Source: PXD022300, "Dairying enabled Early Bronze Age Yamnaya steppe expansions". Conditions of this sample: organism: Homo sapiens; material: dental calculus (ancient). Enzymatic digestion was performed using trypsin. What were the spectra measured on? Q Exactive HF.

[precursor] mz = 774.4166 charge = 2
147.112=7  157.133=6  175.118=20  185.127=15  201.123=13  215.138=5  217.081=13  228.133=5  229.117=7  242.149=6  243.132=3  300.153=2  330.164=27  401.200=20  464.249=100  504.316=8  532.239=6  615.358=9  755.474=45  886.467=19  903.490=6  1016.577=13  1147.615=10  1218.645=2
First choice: TN[+0.9840]LAMLQPTIPGYK
How sure: high
PTMs: deamidation on N2 | Calculated mass: 1546.8065 Da | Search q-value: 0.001
Identified fragments: 147.112 is y1, 464.249 is y4, 903.490 is y8, 1016.577 is y9, 1147.615 is y10, 1218.645 is y11, 217.081 is b2, 330.164 is b3, 401.200 is b4, 532.239 is b5, 886.467 is y8-NH3, 157.133 is internal LA-CO, 185.127 is internal LA, 201.123 is internal N[+0.9840]L-CO, 215.138 is internal TI, 229.117 is internal N[+0.9840]L, 242.149 is internal LQ, 300.153 is internal N[+0.9840]LA